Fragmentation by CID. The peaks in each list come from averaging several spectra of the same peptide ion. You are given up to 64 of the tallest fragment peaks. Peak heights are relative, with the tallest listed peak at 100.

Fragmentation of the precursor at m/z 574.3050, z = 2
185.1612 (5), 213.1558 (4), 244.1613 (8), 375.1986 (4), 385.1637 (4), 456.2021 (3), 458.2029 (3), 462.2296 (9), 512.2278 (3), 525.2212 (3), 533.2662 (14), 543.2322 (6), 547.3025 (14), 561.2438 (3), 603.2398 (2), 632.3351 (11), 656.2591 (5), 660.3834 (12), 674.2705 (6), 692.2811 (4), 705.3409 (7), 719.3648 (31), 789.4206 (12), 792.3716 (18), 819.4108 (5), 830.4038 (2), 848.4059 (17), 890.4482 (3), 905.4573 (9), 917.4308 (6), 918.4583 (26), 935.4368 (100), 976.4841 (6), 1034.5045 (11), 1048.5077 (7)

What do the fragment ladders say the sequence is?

A precursor at m/z 574.3050 with charge 2+ means a neutral mass of 1146.595 Da.

The y series is read from the C-terminus and starts from water plus a proton (19.018):
y2 244.1613: +225.1435 = a gap, perhaps K + P
y3 375.1986: +131.0373 = M
y4 462.2296: +87.0310 = S
y5 533.2662: +71.0366 = A
y6 632.3351: +99.0689 = V
y7 719.3648: +87.0297 = S
y8 848.4059: +129.0411 = E
y9 935.4368: +87.0309 = S
y10 1034.5045: +99.0677 = V
Spacing between the final y ion and MH+: 113.10 = L/I

So far the sequence reads LVSESVASM[225.1435], with masses in place of the unread parts. L = Leu or Ile.

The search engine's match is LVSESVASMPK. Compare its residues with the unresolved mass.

PK accounts for the 225.1435 gap (calc. 225.148).
Peptide mass: 1146.595 Da (calculated).

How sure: confident, 99%
Fragment assignments: y9+ (935.4368), y7+ (719.3648), y8+ (848.4059), y5+ (533.2662), y10+ (1034.5045), y6+ (632.3351), y4+ (462.2296), y2+ (244.1613), y9-H2O+ (917.4308), a2+ (185.1612), y3+ (375.1986), b2+ (213.1558), y8-H2O+ (830.4038)